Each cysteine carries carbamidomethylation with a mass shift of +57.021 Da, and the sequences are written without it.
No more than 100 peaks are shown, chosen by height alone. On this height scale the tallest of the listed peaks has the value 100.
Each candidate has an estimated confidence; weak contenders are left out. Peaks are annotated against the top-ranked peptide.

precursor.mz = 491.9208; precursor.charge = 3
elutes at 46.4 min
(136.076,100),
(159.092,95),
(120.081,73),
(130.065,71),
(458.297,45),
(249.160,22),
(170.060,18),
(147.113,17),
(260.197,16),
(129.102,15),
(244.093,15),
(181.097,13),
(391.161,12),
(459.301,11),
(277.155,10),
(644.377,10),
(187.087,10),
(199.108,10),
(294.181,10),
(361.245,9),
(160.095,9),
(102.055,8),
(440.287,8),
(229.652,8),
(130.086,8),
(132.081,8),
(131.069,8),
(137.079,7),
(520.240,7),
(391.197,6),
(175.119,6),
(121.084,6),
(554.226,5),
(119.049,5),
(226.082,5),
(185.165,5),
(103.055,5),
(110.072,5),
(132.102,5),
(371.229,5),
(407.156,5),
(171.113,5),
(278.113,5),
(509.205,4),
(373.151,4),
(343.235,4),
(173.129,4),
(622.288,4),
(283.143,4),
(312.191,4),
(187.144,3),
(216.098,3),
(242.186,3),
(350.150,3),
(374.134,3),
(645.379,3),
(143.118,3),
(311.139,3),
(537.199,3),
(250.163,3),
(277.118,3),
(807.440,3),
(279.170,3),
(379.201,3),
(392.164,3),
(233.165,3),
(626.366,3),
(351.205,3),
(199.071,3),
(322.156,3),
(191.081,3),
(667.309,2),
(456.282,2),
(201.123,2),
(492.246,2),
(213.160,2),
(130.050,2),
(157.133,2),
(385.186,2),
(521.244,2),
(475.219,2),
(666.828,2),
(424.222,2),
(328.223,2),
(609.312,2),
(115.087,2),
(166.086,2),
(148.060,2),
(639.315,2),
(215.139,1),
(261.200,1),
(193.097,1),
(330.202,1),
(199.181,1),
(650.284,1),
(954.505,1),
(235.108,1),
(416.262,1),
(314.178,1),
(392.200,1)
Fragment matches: y1+ +K at 147.113 | y2+ +L at 260.197 | y3+ +T at 361.245 | y4+ +P at 458.297 | y4++ at 229.652 | y5+ +W at 644.377 | y6+ +Y at 807.440 | y7+ +F at 954.505 | b2+ +LY at 277.155 | b3+ +N at 391.197 | b4+ +E at 520.240 | b5+ +F at 667.309 | y1-H2O+ at 129.102 | y1-NH3+ at 130.086 | y2-H2O+ at 242.186 | y3-H2O+ at 343.235 | y4-H2O+ at 440.287 | y5-H2O+ at 626.366 | y5-NH3++ at 314.178 | b5-NH3+ at 650.284 | a2+ at 249.160 | a4+ at 492.246 | a5+ at 639.315 | int(PT-CO) at 171.113 | int(PT-H2O) at 181.097 | int(TL-CO) at 187.144 | int(PT) at 199.108 | int(TL) at 215.139 | int(NE-CO) at 216.098 | int(NE-H2O) at 226.082 | int(NE) at 244.093 | int(EF) at 277.118 | int(YN) at 278.113 | int(FY-CO) at 283.143 | int(PTL-H2O) at 294.181 | int(FY) at 311.139 | int(PTL) at 312.191 | int(YW-CO) at 322.156 | int(YW) at 350.150 | int(NEF-H2O) at 373.151 | int(WPT) at 385.186 | int(NEF) at 391.161 | int(YNE) at 407.156 | int(YNEF) at 554.226 | immonium E at 102.055 | immonium F at 120.081 | immonium Y at 136.076 | immonium W at 159.092 | immonium F isotope at 121.084 | immonium Y isotope at 137.079 | immonium W isotope at 160.095 | a2+ isotope at 250.163 | y2+ isotope at 261.200 | int(NEF) isotope at 392.164 | b3+ isotope at 392.200 | y4+ isotope at 459.301 | b4+ isotope at 521.244 | y5+ isotope at 645.379
Hits:
1. LYNEFYWPTLK 0.99
Modified residues: none
Calculated monoisotopic mass: 1472.7340 Da
Precursor mass error: +4.5 ppm
Protein match: Uroporphyrinogen decarboxylase (URO-D) domain-containing protein (TEPIRE1_0336, U4QIK4)
Protein's organism: Tepidanaerobacter acetatoxydans

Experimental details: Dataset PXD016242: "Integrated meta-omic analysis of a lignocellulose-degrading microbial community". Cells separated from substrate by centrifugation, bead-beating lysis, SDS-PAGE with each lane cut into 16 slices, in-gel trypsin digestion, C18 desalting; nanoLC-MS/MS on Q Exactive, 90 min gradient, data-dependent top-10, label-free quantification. Sample details: organism: SEM1b microbial consortium (Ruminiclostridium thermocellum, Coprothermobacter proteolyticus, Methanothermobacter thermautotrophicus and others); material: cells from culture; medium: spruce cellulose medium; time: 38 h. Enzyme used for proteolysis: trypsin. Recorded with HCD fragmentation (instrument: Q Exactive).